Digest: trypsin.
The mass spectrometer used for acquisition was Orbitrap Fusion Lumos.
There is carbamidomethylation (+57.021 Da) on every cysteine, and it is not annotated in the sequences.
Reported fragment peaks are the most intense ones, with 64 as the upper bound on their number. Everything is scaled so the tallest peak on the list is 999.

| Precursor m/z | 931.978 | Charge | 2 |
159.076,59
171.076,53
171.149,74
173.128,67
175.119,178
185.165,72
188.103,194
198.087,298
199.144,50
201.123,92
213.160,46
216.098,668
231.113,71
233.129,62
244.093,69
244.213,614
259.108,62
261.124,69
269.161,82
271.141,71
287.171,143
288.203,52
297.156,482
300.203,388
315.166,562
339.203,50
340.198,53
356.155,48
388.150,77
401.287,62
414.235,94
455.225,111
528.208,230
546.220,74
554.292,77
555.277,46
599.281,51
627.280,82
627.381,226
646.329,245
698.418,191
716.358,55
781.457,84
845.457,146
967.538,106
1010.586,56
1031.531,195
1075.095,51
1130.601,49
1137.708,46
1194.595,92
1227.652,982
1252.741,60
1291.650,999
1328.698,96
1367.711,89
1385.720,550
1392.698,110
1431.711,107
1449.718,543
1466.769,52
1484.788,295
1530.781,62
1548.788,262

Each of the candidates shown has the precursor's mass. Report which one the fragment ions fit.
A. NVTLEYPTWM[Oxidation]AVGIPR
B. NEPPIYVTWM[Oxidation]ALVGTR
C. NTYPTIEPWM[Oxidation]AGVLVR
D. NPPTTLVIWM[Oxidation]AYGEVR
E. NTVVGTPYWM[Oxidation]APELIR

Answer: E, NTVVGTPYWM[Oxidation]APELIR.

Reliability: 0.99
Labelled peaks:
int GT	159.076
int VV-CO	171.149
int TV-CO	173.128
y1+	175.119
a2+	188.103
b2-H2O+	198.087
int VV	199.144
int TV	201.123
b2+	216.098
int PY-CO	233.129
int PY	261.124
a3+	287.171
y2+	288.203
b3-H2O+	297.156
b3+	315.166
y3+	401.287
b4+	414.235
b6-H2O+	554.292
b6-NH3+	555.277
y5+	627.381
y10++	646.329
y6+	698.418
y12-H2O++	716.358
y7-CH4SO+	781.457
y7+	845.457
y8-CH4SO+	967.538
y8+	1031.531
y9-CH4SO+	1130.601
y9+	1194.595
y10-CH4SO+	1227.652
y10+	1291.650
y11-CH4SO+	1328.698
y12-CH4SO+	1385.720
y11+	1392.698
y12-H2O+	1431.711
y12+	1449.718
y13-CH4SO+	1484.788
y13-H2O+	1530.781
y13+	1548.788